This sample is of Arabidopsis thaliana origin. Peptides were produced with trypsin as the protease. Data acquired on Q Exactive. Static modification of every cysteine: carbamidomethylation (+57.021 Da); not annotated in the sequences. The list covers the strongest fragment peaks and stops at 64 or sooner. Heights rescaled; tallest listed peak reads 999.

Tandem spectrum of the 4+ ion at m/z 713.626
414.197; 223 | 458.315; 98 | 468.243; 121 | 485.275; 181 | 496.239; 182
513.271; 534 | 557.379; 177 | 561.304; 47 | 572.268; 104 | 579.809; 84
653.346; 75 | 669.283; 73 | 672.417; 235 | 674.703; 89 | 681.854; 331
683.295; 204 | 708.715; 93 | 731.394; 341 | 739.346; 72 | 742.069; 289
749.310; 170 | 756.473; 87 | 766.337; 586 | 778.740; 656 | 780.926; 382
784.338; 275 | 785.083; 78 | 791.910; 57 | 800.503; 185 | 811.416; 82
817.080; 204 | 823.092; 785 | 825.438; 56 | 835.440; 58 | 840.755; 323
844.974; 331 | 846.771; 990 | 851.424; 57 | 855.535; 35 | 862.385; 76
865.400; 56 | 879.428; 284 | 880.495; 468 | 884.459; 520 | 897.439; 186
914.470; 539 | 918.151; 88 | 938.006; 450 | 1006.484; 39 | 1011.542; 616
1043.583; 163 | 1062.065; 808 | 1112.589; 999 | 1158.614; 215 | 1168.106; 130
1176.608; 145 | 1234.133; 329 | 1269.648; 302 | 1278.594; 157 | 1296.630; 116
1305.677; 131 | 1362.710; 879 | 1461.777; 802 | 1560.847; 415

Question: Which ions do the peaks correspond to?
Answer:
- 458.315: y_4
- 557.379: y_5 +V
- 800.503: y_7 +KD
- 1043.583: y_9 +QD
- 1158.614: y_10 +D
- 579.809: y_10++
- 1305.677: y_11 +F
- 653.346: y_11++
- 1362.710: y_12 +G
- 681.854: y_12++
- 1461.777: y_13 +V
- 731.394: y_13++
- 1560.847: y_14 +V
- 780.926: y_14++
- 844.974: y_15++ +K
- 880.495: y_16++ +A
- 938.006: y_17++ +D
- 1011.542: y_18++ +F
- 674.703: y_18+++
- 1062.065: y_19++ +T
- 1112.589: y_20++ +T
- 742.069: y_20+++
- 1176.608: y_21++ +Q
- 1234.133: y_22++ +D
- 823.092: y_22+++
- 1269.648: y_23++ +A
- 846.771: y_23+++
- 884.459: y_24+++ +L
- 918.151: y_25+++ +T
- 1168.106: y_21-NH3++

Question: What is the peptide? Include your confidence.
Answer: VTLADQTTFDAKVVGFDQDKDVAVLR
How sure: good, 90%

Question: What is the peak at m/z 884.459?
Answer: At m/z 884.459 the ion is y_24+++, which denotes the last 24 residues (LADQTTFDAKVVGFDQDKDVAVLR), charge 3+.

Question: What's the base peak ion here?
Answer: The m/z 1112.589 peak is y_20++, meaning the last 20 residues (TTFDAKVVGFDQDKDVAVLR), charge 2+.

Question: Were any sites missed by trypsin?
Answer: Cleavage was missed after K12 and K20, for a total of 2.

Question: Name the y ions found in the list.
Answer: y4, y5, y7, y9, y10, y11, y12, y13, y14, y15, y16, y17, y18, y19, y20, y21, y22, y23, y24 and y25.